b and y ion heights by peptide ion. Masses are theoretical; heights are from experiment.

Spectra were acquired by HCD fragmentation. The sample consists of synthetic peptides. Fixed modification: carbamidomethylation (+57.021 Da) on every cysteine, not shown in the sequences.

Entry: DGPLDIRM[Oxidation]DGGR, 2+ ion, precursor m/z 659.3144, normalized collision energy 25
175.119,1%[y1]  270.108,1%[b3]  289.162,14%[y3]  383.193,1%[b4]
404.189,1%[y4]  410.708,21%[y7^2+]  468.222,1%[y8^2+]  498.219,1%[b5]
551.224,1%[y5]  573.290,1%[y10^2+]  601.801,100%[y11^2+]  611.304,1%[b6]
767.405,1%[b7]  820.409,1%[y7]  914.440,1%[b8]  1029.467,7%[b9]
1143.510,1%[b11]

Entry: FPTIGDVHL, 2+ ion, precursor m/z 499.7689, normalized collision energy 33
132.102,4%[y1]  245.128,31%[b2]  269.161,100%[y2]  327.184,3%[y6^2+]
346.176,15%[b3]  368.229,51%[y3]  377.708,1%[y7^2+]  426.235,92%[y8^2+]
434.222,4%[b8^2+]  459.260,3%[b4]  483.256,7%[y4]  516.282,1%[b5]
540.278,81%[y5]  631.309,10%[b6]  653.362,68%[y6]  730.377,6%[b7]
754.409,100%[y7]  851.462,22%[y8]

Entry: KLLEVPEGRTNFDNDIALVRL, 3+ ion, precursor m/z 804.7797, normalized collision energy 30
132.102,1%[y1]  242.186,10%[b2]  288.203,2%[y2]  355.270,8%[b3]
387.271,1%[y3]  484.313,7%[b4]  500.355,1%[y4]  571.393,5%[y5]
583.381,16%[b5]  684.477,15%[y6]  750.396,3%[b13^2+]  802.431,16%[y14^2+]
809.477,1%[b7]  864.931,3%[b15^2+]  866.952,2%[y15^2+]  913.547,12%[y8]
915.479,100%[y16^2+]  921.473,1%[b16^2+]  956.992,3%[b17^2+]  965.013,31%[y17^2+]
1013.534,1%[b18^2+]  1028.573,1%[y9]  1029.534,35%[y18^2+]  1086.076,54%[y19^2+]
1142.618,26%[y20^2+]  1175.642,1%[y10]  1289.685,1%[y11]  1390.733,1%[y12]

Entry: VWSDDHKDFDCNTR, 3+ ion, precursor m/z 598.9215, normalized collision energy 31
175.119,15%[y1]  286.155,14%[b2]  492.215,13%[b8^2+]  550.240,33%[y4]
596.762,33%[y9^2+]  654.275,12%[y10^2+]  665.267,15%[y5]  711.789,8%[y11^2+]
755.305,100%[y12^2+]  812.336,13%[y6]  848.344,48%[y13^2+]  927.362,26%[y7]
983.422,57%[b8]  1055.458,13%[y8]

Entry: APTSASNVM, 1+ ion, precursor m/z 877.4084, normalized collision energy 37
150.058,6%[y1]  169.097,100%[b2]  249.127,18%[y2]  270.145,56%[b3]
357.177,93%[b4]  363.170,5%[y3]  428.214,33%[b5]  515.246,21%[b6]
728.357,7%[b8]  806.371,4%[y8]

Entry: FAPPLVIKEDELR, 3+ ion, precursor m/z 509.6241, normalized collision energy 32
175.119,6%[y1]  219.113,15%[b2]  288.203,22%[y2]  395.209,5%[y6^2+]
413.218,2%[b4]  417.246,10%[y3]  451.751,2%[y7^2+]  501.285,7%[y8^2+]
532.273,9%[y4]  557.827,8%[y9^2+]  606.353,57%[y10^2+]  654.880,100%[y11^2+]
661.315,17%[y5]  789.410,19%[y6]  902.494,21%[y7]  1001.563,11%[y8]
1114.647,4%[y9]  1211.699,8%[y10]

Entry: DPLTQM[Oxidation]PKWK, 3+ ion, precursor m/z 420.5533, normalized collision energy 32
147.113,55%[y1]  213.087,43%[b2]  279.674,8%[y4^2+]  326.171,9%[b3]
333.192,45%[y2]  353.191,15%[y5^2+]  417.221,18%[y6^2+]  461.287,11%[y3]
464.234,2%[b8^2+]  467.744,100%[y7^2+]  524.286,38%[y8^2+]  555.277,2%[b5]
558.340,79%[y4]  572.813,3%[y9^2+]  705.375,33%[y5]  833.434,14%[y6]
934.482,12%[y7]

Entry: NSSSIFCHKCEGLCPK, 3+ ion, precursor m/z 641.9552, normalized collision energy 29
147.113,38%[y1]  202.082,26%[b2]  244.166,44%[y2]  404.196,17%[y3]
496.239,8%[y8^2+]  644.783,17%[y10^2+]  718.318,52%[y11^2+]  774.860,26%[y12^2+]
818.376,67%[y13^2+]  861.892,100%[y14^2+]  863.375,19%[y7]  905.408,31%[y15^2+]
991.470,7%[y8]

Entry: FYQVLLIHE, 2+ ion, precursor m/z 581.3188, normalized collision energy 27
148.060,6%[y1]  285.119,100%[y2]  311.139,58%[b2]  312.689,4%[y5^2+]
398.203,39%[y3]  426.253,8%[y7^2+]  439.198,60%[b3]  507.785,16%[y8^2+]
507.792,16%[b8^2+]  511.287,50%[y4]  538.266,15%[b4]  624.372,81%[y5]
651.350,6%[b5]  723.440,97%[y6]  764.434,7%[b6]  851.499,98%[y7]
1014.562,21%[y8]  1014.577,21%[b8]

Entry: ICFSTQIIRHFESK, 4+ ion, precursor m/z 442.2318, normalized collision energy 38
147.113,70%[y1]  234.145,100%[y2]  274.122,44%[b2]  363.187,19%[y3]
402.212,4%[y6^2+]  421.190,9%[b3]  458.754,23%[y7^2+]  498.268,3%[y12^3+]
510.256,18%[y4]  515.296,26%[y8^2+]  579.325,11%[y9^2+]  629.849,13%[y10^2+]
647.315,20%[y5]  673.365,32%[y11^2+]  803.416,18%[y6]  916.500,28%[y7]
1029.584,29%[y8]  1157.643,12%[y9]